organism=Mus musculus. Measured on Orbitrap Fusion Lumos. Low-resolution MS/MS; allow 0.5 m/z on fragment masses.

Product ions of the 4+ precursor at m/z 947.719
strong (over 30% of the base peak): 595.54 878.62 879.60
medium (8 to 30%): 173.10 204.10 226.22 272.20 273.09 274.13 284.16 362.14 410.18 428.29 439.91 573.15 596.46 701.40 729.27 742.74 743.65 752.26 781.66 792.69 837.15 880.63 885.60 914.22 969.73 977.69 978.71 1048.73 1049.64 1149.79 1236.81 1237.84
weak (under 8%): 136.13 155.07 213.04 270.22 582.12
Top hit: unassigned